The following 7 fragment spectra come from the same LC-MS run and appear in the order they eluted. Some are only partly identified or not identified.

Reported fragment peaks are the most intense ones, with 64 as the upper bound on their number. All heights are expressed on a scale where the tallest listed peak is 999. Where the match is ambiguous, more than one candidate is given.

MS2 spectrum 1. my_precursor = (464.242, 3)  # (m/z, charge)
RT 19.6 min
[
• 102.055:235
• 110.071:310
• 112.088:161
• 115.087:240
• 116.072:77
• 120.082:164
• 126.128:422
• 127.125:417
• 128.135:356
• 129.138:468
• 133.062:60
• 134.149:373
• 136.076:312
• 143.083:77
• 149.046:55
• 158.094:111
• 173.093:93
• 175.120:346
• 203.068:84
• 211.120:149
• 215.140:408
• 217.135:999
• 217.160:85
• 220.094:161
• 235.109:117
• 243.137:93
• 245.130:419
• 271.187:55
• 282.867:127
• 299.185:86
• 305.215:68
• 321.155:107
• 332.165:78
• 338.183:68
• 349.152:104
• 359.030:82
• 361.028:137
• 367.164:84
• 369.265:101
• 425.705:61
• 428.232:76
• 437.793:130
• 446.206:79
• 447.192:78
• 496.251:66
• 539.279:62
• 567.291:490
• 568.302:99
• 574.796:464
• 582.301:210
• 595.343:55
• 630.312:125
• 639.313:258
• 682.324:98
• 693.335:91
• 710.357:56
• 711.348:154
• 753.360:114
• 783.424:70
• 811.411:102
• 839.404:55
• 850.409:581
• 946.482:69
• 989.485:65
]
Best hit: LEAARPADAGTYR
Confidence in the match: very high
Ions assigned: 850.409: y8, 567.291: y5, 574.796: y11++, 215.140: a2, 175.120: y1, 136.076: imm. Y, 639.313: y12++, 102.055: imm. E, 112.088: imm. R-NH3, 630.312: y12-H2O++, 753.360: y7, 158.094: y1-NH3, 321.155: y2-NH3, 682.324: y6, 243.137: b2, 299.185: internal-AAR, 338.183: y2, 496.251: y4, 989.485: y9-NH3, 539.279: y10++, 425.705: y8++

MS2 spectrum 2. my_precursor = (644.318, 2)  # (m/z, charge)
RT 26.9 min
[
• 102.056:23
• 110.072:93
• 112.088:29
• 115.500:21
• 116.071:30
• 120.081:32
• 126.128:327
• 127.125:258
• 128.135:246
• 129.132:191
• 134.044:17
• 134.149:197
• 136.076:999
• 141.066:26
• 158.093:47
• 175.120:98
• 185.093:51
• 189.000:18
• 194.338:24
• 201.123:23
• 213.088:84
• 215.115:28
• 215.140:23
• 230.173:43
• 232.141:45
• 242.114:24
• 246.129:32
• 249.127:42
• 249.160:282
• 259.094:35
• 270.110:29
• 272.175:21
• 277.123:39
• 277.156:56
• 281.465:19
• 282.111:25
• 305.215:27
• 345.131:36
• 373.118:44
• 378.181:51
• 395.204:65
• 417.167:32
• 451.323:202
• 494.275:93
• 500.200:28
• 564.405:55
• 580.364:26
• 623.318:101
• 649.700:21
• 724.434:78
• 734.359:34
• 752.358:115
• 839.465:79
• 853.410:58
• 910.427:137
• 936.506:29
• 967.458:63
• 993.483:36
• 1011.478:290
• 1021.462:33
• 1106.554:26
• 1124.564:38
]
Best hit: YLTGTEEVYGR
Confidence in the match: very high
Ions assigned: 136.076: imm. Y, 1011.478: y9, 249.160: a2, 910.427: y8, 752.358: y6, 623.318: y5, 175.120: y1, 494.275: y4, 395.204: y3, 853.410: y7, 277.156: b2, 378.181: y3-NH3, 158.093: y1-NH3, 232.141: y2, 1124.564: y10, 259.094: internal-EE, 417.167: internal-GTEE, 112.088: imm. R-NH3, 215.115: y2-NH3, 1106.554: y10-H2O, 102.056: imm. E, 215.140: internal-LT

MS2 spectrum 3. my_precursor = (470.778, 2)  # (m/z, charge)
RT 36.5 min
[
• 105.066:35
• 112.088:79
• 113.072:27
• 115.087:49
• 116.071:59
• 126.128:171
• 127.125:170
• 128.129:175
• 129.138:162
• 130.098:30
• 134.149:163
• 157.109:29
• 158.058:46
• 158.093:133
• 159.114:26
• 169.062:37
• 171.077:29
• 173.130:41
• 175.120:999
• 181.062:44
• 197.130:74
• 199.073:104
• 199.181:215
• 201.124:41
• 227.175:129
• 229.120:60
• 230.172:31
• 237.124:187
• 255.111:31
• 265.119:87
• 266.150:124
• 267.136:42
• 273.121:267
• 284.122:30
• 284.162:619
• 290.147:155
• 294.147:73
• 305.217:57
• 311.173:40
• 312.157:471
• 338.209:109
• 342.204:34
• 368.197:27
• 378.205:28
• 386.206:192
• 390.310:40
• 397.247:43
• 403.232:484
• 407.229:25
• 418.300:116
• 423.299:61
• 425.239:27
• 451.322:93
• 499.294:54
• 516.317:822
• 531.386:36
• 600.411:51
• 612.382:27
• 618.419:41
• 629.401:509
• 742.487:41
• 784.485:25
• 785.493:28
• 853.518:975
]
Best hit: SQ[-17.0265]LLILDR
Confidence in the match: low
Next best: SQ[-17.0265]LLIIDR, very low
These differ only by I and L, which have the same mass.
Ions assigned under the best match: 175.120: y1, 853.518: y7, 516.317: y4, 284.162: a3, 629.401: y5, 403.232: y3, 312.157: b3, 273.121: y2-NH3, 199.181: internal-LL-CO, 386.206: y3-NH3, 290.147: y2, 158.093: y1-NH3, 227.175: internal-LL, 338.209: internal-Q[-17.0265]LL, 199.073: b2, 112.088: imm. R-NH3, 294.147: b3-H2O, 229.120: internal-LD, 499.294: y4-NH3, 181.062: b2-H2O, 397.247: a4, 201.124: internal-LD-CO, 742.487: y6, 342.204: internal-ILD, 157.109: y1-H2O, 171.077: a2, 425.239: b4, 407.229: b4-H2O

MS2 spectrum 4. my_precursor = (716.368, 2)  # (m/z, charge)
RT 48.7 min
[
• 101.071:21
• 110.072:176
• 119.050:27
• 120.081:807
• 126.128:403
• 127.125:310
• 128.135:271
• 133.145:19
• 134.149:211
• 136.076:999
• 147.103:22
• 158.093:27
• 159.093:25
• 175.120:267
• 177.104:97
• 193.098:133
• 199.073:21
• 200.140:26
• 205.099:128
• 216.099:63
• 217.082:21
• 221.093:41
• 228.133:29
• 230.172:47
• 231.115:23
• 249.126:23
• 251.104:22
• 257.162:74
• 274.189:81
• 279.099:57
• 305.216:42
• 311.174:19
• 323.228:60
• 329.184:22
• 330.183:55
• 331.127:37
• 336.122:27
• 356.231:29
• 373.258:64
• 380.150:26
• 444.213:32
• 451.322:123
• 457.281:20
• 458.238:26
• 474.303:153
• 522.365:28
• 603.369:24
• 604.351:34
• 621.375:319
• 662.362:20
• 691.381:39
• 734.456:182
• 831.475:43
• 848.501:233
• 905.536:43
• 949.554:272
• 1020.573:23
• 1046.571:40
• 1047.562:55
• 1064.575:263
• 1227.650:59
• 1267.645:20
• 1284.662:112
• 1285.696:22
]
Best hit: FGYDTNLFTVVR
Confidence in the match: very high
Ions assigned: 136.076: imm. Y, 120.081: imm. F, 621.375: y5, 949.554: y8, 175.120: y1, 1064.575: y9, 848.501: y7, 734.456: y6, 474.303: y4, 193.098: internal-GY-CO, 205.099: b2, 1284.662: y11, 177.104: a2, 274.189: y2, 257.162: y2-NH3, 373.258: y3, 216.099: internal-TN, 1227.650: y10, 279.099: internal-YD, 1047.562: y9-NH3, 831.475: y7-NH3, 221.093: internal-GY, 1046.571: y9-H2O, 331.127: internal-DTN, 604.351: y5-NH3, 444.213: internal-DTNL, 356.231: y3-NH3, 228.133: internal-NL, 336.122: internal-GYD, 158.093: y1-NH3, 200.140: internal-NL-CO, 603.369: y5-H2O, 231.115: internal-FT-H2O, 249.126: internal-FT, 329.184: internal-TNL, 251.104: internal-YD-CO, 217.082: internal-DT, 199.073: internal-DT-H2O, 1267.645: y11-NH3, 457.281: y4-NH3, 311.174: internal-TNL-H2O

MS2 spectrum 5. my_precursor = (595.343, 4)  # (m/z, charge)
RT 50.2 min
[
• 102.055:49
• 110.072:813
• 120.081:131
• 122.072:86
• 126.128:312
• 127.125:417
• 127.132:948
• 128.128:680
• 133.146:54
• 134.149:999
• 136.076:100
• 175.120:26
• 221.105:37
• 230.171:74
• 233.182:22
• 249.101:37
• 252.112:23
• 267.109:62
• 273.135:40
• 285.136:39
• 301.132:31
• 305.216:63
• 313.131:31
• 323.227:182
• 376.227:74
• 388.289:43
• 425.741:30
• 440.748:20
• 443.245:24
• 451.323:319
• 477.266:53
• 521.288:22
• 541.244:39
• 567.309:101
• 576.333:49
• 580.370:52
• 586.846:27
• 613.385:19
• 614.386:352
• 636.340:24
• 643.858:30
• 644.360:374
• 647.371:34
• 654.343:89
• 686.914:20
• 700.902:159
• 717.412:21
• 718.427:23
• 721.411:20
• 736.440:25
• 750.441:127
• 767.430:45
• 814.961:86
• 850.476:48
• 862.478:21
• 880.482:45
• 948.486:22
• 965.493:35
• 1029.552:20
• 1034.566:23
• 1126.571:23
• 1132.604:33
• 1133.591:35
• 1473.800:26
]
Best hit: none found

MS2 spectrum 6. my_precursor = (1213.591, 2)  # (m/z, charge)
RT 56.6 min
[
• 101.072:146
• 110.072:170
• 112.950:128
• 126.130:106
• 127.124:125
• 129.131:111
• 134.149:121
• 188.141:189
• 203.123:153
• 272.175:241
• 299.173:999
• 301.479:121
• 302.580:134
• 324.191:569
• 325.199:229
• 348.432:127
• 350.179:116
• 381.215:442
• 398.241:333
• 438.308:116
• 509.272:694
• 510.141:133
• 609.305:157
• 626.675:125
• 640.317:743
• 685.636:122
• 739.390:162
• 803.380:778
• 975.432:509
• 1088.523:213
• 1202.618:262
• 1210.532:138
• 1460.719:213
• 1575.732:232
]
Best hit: QVLGQ[-17.0265]MVIDEELLGDGHSYSPR
Confidence in the match: very low
Ions assigned: 803.380: y7, 640.317: b6, 509.272: b5, 324.191: b3-NH3, 975.432: y9, 381.215: b4-NH3, 398.241: b4, 272.175: y2, 1088.523: y10, 110.072: imm. H, 739.390: b7, 609.305: y5, 101.072: a1

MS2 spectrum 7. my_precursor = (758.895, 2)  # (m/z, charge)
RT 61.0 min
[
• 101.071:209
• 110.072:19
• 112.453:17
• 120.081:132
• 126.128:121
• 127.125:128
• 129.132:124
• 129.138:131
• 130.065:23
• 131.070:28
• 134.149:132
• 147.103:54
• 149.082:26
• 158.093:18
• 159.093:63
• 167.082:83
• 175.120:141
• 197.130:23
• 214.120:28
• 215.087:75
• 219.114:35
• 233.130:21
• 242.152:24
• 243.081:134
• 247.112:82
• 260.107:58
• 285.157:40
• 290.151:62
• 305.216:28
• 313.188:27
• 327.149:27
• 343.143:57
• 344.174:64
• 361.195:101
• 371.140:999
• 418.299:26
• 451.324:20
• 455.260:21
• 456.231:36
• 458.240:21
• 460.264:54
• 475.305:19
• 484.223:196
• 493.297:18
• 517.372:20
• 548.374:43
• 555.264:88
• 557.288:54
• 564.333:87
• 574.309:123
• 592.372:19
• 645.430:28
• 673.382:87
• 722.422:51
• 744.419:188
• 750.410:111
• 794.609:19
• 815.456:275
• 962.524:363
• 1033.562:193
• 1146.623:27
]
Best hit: QMQ[-17.0265]LAFAAVNVWR
Confidence in the match: moderate
Next best: Q[-17.0265]MQLAFAAVNVWR, very low
Positional isomers that this scan does not fully resolve.
Ions assigned under the best match: 371.140: b3, 962.524: y8, 815.456: y7, 101.071: a1, 484.223: b4, 1033.562: y9, 744.419: y6, 175.120: y1, 243.081: b2-NH3, 120.081: imm. F, 574.309: y4, 361.195: y2, 555.264: b5, 673.382: y5, 344.174: y2-NH3, 159.093: imm. W, 290.151: internal-AFA, 260.107: b2, 343.143: a3, 557.288: y4-NH3, 460.264: y3, 285.157: internal-AVN, 456.231: a4, 219.114: internal-AF, 214.120: internal-VN, 313.188: internal-VNV, 242.152: internal-AAV, 158.093: y1-NH3

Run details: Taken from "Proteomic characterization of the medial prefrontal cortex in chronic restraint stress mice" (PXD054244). The sample originates from Mus musculus. The sample: material: medial prefrontal cortex. Proteolysis: trypsin. Instrument: Orbitrap Fusion Lumos.